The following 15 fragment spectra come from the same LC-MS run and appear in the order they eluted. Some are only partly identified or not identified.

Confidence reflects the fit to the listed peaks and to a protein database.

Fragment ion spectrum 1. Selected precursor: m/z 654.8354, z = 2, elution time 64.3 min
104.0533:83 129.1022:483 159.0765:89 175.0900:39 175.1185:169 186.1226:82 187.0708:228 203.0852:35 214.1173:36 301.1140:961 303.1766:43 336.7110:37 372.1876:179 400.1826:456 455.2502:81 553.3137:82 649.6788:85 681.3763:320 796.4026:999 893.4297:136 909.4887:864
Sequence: DANVIN(+0.98)QHIQR
Est. probability: 0.98
Next best: none
PTMs: deamidation on N6 | Intensity explained: 84% | Bond coverage: 8 of 10 | Precursor neutral mass: 1307.656 Da
Peak assignments:
m/z 159.0765: a2
m/z 175.1185: y1
m/z 186.1226: int(NV-CO)
m/z 187.0708: b2
m/z 214.1173: int(NV)
m/z 301.1140: b3
m/z 303.1766: y2
m/z 372.1876: a4
m/z 400.1826: b4
m/z 455.2502: y7++
m/z 553.3137: y4
m/z 681.3763: y5
m/z 796.4026: y6
m/z 909.4887: y7

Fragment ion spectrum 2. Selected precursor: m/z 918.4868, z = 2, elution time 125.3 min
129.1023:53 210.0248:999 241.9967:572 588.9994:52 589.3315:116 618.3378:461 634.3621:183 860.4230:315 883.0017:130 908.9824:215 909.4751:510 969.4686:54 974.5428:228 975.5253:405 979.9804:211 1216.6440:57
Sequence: RGTYAPVDKLDLIC(+57.02)GR with an M+2 precursor
Est. probability: 0.60
Next best: none of these [0.40]
Precursor neutral mass: 1834.959 Da (M+2 peak)
Peak assignments:
m/z 618.3378: y5
m/z 860.4230: b8
m/z 908.9824: p-NH3++
m/z 974.5428: y8
m/z 1216.6440: b11

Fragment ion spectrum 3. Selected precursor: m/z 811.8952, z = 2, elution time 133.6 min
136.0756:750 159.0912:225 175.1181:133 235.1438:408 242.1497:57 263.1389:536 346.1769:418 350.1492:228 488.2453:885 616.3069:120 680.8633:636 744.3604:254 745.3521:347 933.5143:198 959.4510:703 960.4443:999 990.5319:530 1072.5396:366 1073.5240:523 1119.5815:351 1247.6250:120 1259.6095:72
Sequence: VTYWLSQ(+0.98)GAQPSER
Est. probability: 0.75
Next best: VTYWLSQGAQ(+0.98)PSER [0.10]; none of these [0.15]
The peaks do not settle the modification site.
Precursor neutral mass: 1621.776 Da
Peak assignments, assuming the first:
m/z 136.0756: immonium Y
m/z 159.0912: immonium W
m/z 175.1181: y1
m/z 346.1769: b3-H2O
m/z 350.1492: int(YW)
m/z 488.2453: y4
m/z 616.3069: y5
m/z 744.3604: y7
m/z 960.4443: y9
m/z 1073.5240: y10
m/z 1259.6095: y11

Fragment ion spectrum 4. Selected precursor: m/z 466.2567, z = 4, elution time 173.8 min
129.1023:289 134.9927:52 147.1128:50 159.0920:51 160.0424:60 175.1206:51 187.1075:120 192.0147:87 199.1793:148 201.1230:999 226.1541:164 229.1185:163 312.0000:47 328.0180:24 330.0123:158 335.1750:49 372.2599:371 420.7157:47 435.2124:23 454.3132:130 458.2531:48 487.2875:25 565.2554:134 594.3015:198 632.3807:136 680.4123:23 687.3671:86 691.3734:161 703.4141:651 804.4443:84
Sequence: KIVWC(+57.02)LEQLGFDPKK with an M+1 precursor
Est. probability: 0.90
Next best: none
PTMs: carbamidomethylation on C5 | Intensity explained: 23% | Bond coverage: 5 of 14 | Precursor neutral mass: 1860.998 Da (M+1 peak)
Peak assignments:
m/z 129.1023: y1-H2O
m/z 147.1128: y1
m/z 159.0920: immonium W
m/z 372.2599: y3
m/z 458.2531: y8-NH3++
m/z 487.2875: y4
m/z 687.3671: b5
m/z 691.3734: y6

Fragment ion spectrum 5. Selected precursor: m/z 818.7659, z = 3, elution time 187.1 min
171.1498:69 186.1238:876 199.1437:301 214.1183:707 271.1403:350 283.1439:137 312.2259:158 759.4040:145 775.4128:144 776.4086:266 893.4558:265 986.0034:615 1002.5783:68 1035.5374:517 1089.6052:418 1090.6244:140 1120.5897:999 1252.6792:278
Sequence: NVGLVNAGTWIRPDDVEATLGQK with an M+1 precursor
Est. probability: 0.60
Next best: none of these [0.40]
Precursor neutral mass: 2453.276 Da (M+1 peak)
Peak assignments:
m/z 186.1238: a2
m/z 214.1183: b2
m/z 271.1403: b3
m/z 893.4558: y16++
m/z 986.0034: y18++
m/z 1035.5374: y19++
m/z 1120.5897: y21++

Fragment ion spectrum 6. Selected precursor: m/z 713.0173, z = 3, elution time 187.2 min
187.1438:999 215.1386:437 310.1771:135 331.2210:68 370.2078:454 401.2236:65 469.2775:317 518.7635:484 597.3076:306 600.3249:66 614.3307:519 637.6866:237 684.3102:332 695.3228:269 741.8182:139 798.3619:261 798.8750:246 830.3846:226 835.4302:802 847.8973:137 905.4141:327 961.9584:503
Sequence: TLLDVLDSEN(+0.98)ELYNADRR
Est. probability: 0.70
Next best: TLLDVLDSENELYN(+0.98)ADRR [0.15]; none of these [0.15]
The peaks do not settle the modification site.
Precursor neutral mass: 2136.030 Da
Peak assignments, assuming the first:
m/z 187.1438: a2
m/z 215.1386: b2
m/z 331.2210: y2
m/z 518.7635: y8++
m/z 684.3102: y11++
m/z 741.8182: y12++
m/z 798.3619: y13++
m/z 847.8973: y14++
m/z 905.4141: y15++
m/z 961.9584: y16++

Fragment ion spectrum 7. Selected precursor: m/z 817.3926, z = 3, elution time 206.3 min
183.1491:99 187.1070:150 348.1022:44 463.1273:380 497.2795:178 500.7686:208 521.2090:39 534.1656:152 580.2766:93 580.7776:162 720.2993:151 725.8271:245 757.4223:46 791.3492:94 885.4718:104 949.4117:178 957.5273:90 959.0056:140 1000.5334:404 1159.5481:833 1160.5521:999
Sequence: C(+39.99)GFDAFAIRADKDPEDALQSLK
Est. probability: 0.40
Next best: none of these [0.60]
Precursor neutral mass: 2449.156 Da
Peak assignments:
m/z 348.1022: b3
m/z 463.1273: b4
m/z 500.7686: y9++
m/z 534.1656: b5
m/z 725.8271: b13++
m/z 885.4718: y16++
m/z 959.0056: y17++
m/z 1000.5334: y9

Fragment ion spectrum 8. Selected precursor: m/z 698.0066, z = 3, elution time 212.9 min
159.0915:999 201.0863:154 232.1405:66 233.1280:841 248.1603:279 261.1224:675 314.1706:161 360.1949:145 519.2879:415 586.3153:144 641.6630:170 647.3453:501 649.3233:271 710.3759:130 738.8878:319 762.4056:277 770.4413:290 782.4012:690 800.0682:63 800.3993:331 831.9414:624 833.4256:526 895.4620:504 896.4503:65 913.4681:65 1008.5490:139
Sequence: LGLQSNWDASWWQTSVGR with an M+1 precursor
Est. probability: 0.55
Next best: none of these [0.45]
Precursor neutral mass: 2090.998 Da (M+1 peak)
Peak assignments:
m/z 159.0915: immonium W
m/z 232.1405: y2
m/z 519.2879: y5
m/z 647.3453: y6
m/z 833.4256: y7

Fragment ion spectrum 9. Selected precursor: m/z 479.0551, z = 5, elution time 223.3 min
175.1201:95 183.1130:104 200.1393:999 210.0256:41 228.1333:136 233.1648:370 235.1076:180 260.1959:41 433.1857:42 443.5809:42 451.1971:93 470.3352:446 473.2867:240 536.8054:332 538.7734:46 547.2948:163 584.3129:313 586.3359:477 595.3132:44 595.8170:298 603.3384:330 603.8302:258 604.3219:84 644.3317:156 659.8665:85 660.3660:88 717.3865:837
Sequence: WTYVFFIDFVGHHRDPLIK with an M+1 precursor
Est. probability: 0.90
Next best: none
PTMs: none | Intensity explained: 39% | Bond coverage: 7 of 18 | Precursor neutral mass: 2390.239 Da (M+1 peak)
Peak assignments:
m/z 260.1959: y2
m/z 433.1857: b3-H2O
m/z 451.1971: b3
m/z 470.3352: y4
m/z 536.8054: y9++
m/z 586.3359: y10++
m/z 659.8665: y11++
m/z 660.3660: y11++ isotope
m/z 717.3865: y12++

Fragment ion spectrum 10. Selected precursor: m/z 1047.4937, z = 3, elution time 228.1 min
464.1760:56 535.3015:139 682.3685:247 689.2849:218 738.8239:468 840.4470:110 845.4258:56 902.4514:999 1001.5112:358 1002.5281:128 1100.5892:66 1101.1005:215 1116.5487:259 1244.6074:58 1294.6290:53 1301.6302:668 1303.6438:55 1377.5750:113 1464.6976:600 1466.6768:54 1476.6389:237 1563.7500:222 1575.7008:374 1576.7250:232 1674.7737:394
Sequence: SAMDVMLERDDNVVVYGQDVGYFGGVFR with an M+2 precursor
Est. probability: 0.90
Next best: none
PTMs: none | Intensity explained: 86% | Bond coverage: 12 of 27 | Precursor neutral mass: 3139.459 Da (M+2 peak)
Peak assignments:
m/z 464.1760: int(YGQD)
m/z 535.3015: y5
m/z 682.3685: y6
m/z 689.2849: b12++
m/z 738.8239: b13++
m/z 845.4258: y7
m/z 902.4514: y8
m/z 1001.5112: y9
m/z 1116.5487: y10
m/z 1244.6074: y11
m/z 1301.6302: y12
m/z 1377.5750: b12
m/z 1464.6976: y13
m/z 1476.6389: b13
m/z 1563.7500: y14
m/z 1575.7008: b14
m/z 1674.7737: b15

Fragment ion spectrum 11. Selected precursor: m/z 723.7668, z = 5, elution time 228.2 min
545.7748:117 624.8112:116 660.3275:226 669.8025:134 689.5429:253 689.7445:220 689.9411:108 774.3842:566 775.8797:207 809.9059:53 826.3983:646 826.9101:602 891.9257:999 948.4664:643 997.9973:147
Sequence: GIPVDVHKEEGVSAAEVIMTVLHAGGKFDDNSYK with an M+2 precursor
Est. probability: 0.60
Next best: none of these [0.40]
Precursor neutral mass: 3613.798 Da (M+2 peak)
Peak assignments:
m/z 669.8025: y12++
m/z 775.8797: y14++
m/z 809.9059: b16++
m/z 826.3983: y15++
m/z 891.9257: y16++
m/z 948.4664: y17++
m/z 997.9973: y18++

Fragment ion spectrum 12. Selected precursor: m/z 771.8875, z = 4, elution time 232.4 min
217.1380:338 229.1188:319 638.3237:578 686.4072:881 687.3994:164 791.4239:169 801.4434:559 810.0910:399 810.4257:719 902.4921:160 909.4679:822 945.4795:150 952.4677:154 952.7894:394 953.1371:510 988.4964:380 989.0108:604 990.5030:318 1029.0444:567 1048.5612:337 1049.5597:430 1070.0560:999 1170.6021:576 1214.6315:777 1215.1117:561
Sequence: IMVSEAGASVYSASELAAREFPDLDVSIR with an M+1 precursor
Est. probability: 0.60
Next best: none of these [0.40]
Precursor neutral mass: 3083.521 Da (M+1 peak)
Peak assignments:
m/z 217.1380: a2
m/z 801.4434: y14++
m/z 909.4679: y16++
m/z 945.4795: b10
m/z 988.4964: y18++
m/z 1070.0560: y19++

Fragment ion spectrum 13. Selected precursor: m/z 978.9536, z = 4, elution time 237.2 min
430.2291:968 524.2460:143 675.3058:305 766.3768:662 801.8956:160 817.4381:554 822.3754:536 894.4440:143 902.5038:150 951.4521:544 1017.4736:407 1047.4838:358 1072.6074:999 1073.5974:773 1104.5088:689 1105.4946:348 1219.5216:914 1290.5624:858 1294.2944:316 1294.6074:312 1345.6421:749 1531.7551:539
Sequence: MSPTDLADVSGYTYTYLMN(+0.98)GQAPDGNWTGVFKPGEK with an M+1 precursor
Est. probability: 0.35
Next best: MSPTDLADVSGYTYTYLMNGQAPDGNWTGVFKPGEK with an M+2 precursor [0.25]; none of these [0.40]
The 1 Da shift has two readings: isotope or deamidation.
Precursor neutral mass: 3911.785 Da (M+1 peak)
Peak assignments, assuming the first:
m/z 430.2291: y4
m/z 766.3768: y14++
m/z 801.8956: y15++
m/z 894.4440: y17++
m/z 1017.4736: b10
m/z 1219.5216: b12-H2O
m/z 1531.7551: y14

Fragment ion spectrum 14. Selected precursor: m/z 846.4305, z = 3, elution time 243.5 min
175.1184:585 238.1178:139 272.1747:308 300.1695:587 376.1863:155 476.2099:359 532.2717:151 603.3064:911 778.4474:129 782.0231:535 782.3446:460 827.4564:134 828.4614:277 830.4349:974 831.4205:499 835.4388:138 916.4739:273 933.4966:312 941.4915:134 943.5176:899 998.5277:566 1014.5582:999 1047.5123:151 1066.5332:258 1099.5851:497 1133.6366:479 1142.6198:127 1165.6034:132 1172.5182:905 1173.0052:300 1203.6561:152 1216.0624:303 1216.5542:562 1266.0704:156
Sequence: LFDLGGELAMPSYQALNLAEVER with an M+1 precursor
Est. probability: 0.90
Next best: none
PTMs: none | Intensity explained: 41% | Bond coverage: 10 of 22 | Precursor neutral mass: 2536.270 Da (M+1 peak)
Peak assignments:
m/z 175.1184: y1
m/z 376.1863: b3
m/z 476.2099: int(PSYQ)
m/z 532.2717: y4
m/z 603.3064: b6
m/z 830.4349: y7
m/z 916.4739: b9
m/z 943.5176: y8
m/z 1014.5582: y9
m/z 1047.5123: b10
m/z 1142.6198: y10

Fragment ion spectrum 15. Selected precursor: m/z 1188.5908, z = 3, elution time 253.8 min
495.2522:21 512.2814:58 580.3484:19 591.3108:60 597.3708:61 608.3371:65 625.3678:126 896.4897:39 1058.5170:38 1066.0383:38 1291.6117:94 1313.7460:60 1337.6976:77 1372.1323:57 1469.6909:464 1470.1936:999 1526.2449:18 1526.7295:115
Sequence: LGVNQLPVC(+57.02)PDYHELDDFIEAQLAAHEEVLK with an M+1 precursor
Est. probability: 0.60
Next best: none of these [0.40]
Precursor neutral mass: 3562.751 Da (M+1 peak)
Peak assignments:
m/z 495.2522: b5-NH3
m/z 512.2814: b5
m/z 597.3708: a6
m/z 608.3371: b6-NH3
m/z 625.3678: b6
m/z 896.4897: y8
m/z 1291.6117: y22++
m/z 1337.6976: y12
m/z 1469.6909: y25++
m/z 1470.1936: y25++ isotope
m/z 1526.2449: y26++

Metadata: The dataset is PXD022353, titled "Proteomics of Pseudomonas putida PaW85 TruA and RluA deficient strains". Sample organism: Pseudomonas putida KT2440. Recorded for this sample: strain: PaW85 (KT2440 isogenic); material: whole cells; genotype: truA deletion; medium: M9 glucose + casamino acids; time: mid-log phase. The protease used was trypsin. Instrument of acquisition: LTQ Orbitrap XL.